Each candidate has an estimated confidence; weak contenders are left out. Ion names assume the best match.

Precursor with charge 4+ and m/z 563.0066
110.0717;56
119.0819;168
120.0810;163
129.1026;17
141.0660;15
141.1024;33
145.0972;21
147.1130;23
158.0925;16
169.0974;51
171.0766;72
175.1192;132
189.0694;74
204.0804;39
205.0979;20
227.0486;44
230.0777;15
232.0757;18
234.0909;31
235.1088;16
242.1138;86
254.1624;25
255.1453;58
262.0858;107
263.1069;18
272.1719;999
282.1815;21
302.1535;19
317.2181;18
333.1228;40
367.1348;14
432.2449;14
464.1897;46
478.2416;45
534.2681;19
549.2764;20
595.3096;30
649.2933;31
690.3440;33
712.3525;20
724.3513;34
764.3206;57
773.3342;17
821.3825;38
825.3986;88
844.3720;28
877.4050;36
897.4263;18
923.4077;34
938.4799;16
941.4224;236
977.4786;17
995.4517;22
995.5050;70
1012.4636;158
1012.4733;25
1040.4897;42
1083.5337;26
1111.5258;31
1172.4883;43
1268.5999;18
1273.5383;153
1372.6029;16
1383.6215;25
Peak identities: 272.1719 [y2], 120.0810 [imm. F], 1273.5383 [b12], 175.1192 [y1], 262.0858 [b2], 255.1453 [y2-17], 764.3206 [y6], 110.0717 [imm. H], 169.0974 [internal-AP], 464.1897 [internal-PHND], 478.2416 [internal-PATHA], 333.1228 [b3], 204.0804 [internal-C(cam)A-28], 877.4050 [y7], 141.1024 [internal-AP-28], 649.2933 [y5], 234.0909 [a2], 254.1624 [y2-18], 534.2681 [y4], 232.0757 [internal-C(cam)A], 158.0925 [y1-17], 1372.6029 [b13], 230.0777 [internal-ND], 367.1348 [internal-HND]
Interpretation: TC(cam)APATHAPHNDVLDDFDPR, probability 90%
Modifications: carbamidomethylation on C2
Molecular formula: C95H141N29O33S
Monoisotopic mass: 2247.9967 Da
Matched intensity: 56%
Bonds covered: 9 of 19
Neutral mass: 2247.997 Da
Order not shown by the fragments: T1-C2, P4-D12, F17-D18

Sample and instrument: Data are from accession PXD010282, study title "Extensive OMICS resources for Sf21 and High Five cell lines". Organisms in this study: Spodoptera frugiperda and Trichoplusia ni. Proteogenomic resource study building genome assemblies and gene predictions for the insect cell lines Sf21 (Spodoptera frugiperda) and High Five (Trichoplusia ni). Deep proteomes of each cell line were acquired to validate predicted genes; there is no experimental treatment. The sample: strain: Sf21; material: cells; extract: tryptic peptides, high pH reversed-phase prefractionated; method: MaxQuant Andromeda peak list, HCD FTMS. Proteolytic enzyme: trypsin. The software merged each recognised isotope cluster into one peak at charge 1.